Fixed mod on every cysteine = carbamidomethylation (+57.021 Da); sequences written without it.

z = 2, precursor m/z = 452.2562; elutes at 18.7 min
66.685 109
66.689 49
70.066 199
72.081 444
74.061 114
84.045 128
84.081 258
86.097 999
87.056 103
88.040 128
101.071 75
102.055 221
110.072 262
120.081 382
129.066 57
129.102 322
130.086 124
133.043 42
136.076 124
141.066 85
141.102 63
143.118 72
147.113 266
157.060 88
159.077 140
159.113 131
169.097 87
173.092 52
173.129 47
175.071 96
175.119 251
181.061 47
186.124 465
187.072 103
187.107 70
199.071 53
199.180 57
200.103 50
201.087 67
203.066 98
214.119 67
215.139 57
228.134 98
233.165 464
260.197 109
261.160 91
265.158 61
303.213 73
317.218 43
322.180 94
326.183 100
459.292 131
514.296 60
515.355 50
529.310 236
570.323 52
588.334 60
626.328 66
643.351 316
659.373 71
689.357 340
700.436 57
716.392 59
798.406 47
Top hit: FINPEKR, probability 75%
Ion assignments:
70.066 → imm. P
84.045 → imm. E-H2O
84.081 → imm. K-NH3
86.097 → imm. L/I
87.056 → imm. N
102.055 → imm. E
120.081 → imm. F
175.119 → y1+
233.165 → a2+
261.160 → b2+
265.158 → y4++
303.213 → y2+
322.180 → y5++
529.310 → y4+
626.328 → y5-NH3+
643.351 → y5+

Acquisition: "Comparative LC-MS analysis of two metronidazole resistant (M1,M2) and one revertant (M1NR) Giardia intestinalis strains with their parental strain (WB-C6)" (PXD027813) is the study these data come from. The sample is from Giardia lamblia ATCC 50803. Proteomic comparison of two UV-mutagenesis-derived, in vitro selected metronidazole-resistant Giardia intestinalis lines (M1, M2) and a spontaneous sensitive revertant (M1NR) with their parental line WB-C6, to find changes underlying metronidazole resistance. Four replicates per line were grown without metronidazole; M1 was also grown with 20 µM metronidazole. Recorded for this sample: material: trophozoite cells; medium: TYI-S-33; strain: WB-C6; genotype: parental, metronidazole sensitive. The peptides result from digestion with trypsin. Data were collected with HCD fragmentation on Q Exactive Plus.